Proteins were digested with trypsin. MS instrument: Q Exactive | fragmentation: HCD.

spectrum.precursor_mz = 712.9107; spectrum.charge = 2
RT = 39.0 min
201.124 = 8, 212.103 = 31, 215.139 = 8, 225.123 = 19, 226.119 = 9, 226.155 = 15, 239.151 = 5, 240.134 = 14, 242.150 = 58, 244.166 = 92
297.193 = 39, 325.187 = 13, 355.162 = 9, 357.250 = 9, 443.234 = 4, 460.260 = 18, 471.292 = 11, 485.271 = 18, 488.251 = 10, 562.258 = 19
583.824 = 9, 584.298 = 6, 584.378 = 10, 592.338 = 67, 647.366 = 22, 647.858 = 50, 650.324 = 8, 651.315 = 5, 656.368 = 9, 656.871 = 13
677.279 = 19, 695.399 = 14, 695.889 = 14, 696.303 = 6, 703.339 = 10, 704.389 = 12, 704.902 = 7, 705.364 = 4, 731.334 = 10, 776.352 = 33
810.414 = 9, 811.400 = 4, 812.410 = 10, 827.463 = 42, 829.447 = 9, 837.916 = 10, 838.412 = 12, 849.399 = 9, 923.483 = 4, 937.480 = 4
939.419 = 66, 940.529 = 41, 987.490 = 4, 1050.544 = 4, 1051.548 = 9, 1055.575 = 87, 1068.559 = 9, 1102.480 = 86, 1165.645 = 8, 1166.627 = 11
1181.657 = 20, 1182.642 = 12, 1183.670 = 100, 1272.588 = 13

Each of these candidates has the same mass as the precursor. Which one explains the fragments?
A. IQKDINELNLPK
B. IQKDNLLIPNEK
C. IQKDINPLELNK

A, peptide IQKDINELNLPK.

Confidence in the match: confident
Annotated peaks:
b2-NH3 225.12
y2-H2O 226.16
b2 242.15
y2 244.17
y3 357.25
y4 471.29
b4 485.27
y10-NH3 2+ 583.82
y5 584.38
y10 2+ 592.34
y11-H2O 2+ 647.37
y11-NH3 2+ 647.86
y11 2+ 656.37
y11 2+ isotope 656.87
y7 827.46
b9-NH3 1051.55
y9 1055.58
b10 1181.66
y10 1183.67
Further peaks fit a co-eluting peptide: GPGLYYVDSEGNR (2+), giving b3 212.10, b4 325.19, b5 488.25, y5 562.26, b6 651.32, y7 776.35, y8 939.42, y9 1102.48, y11 1272.59